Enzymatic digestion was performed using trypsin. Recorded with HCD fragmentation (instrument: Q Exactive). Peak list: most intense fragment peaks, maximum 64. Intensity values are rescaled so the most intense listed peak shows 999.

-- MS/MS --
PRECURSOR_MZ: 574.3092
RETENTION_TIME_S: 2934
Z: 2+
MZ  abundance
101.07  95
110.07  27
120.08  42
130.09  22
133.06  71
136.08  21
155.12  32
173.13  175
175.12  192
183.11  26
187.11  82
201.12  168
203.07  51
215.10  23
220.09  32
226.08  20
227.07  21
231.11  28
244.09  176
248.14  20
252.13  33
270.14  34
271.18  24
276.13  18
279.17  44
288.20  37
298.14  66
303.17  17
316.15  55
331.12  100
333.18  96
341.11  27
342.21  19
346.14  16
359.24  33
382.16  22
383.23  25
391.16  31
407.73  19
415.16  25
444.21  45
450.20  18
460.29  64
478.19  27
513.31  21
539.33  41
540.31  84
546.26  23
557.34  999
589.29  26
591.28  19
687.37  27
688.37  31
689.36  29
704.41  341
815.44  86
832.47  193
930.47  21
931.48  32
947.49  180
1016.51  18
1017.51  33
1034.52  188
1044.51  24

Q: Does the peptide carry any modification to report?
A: No, nothing to report.

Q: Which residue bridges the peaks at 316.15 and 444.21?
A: The spacing comes out at 128.06. That corresponds to glutamine (Q), residue mass 128.06.

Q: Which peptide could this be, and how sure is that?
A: LSDQFPTAIR - 99%

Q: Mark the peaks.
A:
m/z 101.07: imm Q
m/z 120.08: imm F
m/z 173.13: a2
m/z 175.12: y1
m/z 183.11: b2-H2O
m/z 201.12: b2
m/z 203.07: internal SD
m/z 244.09: internal DQ
m/z 248.14: internal QF-CO
m/z 252.13: internal PTA-H2O
m/z 270.14: internal PTA
m/z 271.18: y2-NH3
m/z 276.13: internal QF
m/z 279.17: y5²⁺
m/z 288.20: y2
m/z 298.14: b3-H2O
m/z 316.15: b3
m/z 331.12: internal SDQ
m/z 342.21: y3-NH3
m/z 359.24: y3
m/z 383.23: internal PTAI
m/z 391.16: internal DQF
m/z 407.73: y7-H2O²⁺
m/z 444.21: b4
m/z 460.29: y4
m/z 478.19: internal SDQF
m/z 539.33: y5-H2O
m/z 540.31: y5-NH3
m/z 557.34: y5
m/z 591.28: b5
m/z 704.41: y6
m/z 815.44: y7-NH3
m/z 832.47: y7
m/z 930.47: y8-NH3
m/z 947.49: y8
m/z 1016.51: y9-H2O
m/z 1034.52: y9

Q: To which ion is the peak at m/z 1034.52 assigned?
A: The ion at m/z 1034.52 is y9, corresponding to the last 9 residues (SDQFPTAIR), charge 1+.

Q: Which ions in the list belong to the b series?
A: b2, b3, b4 and b5.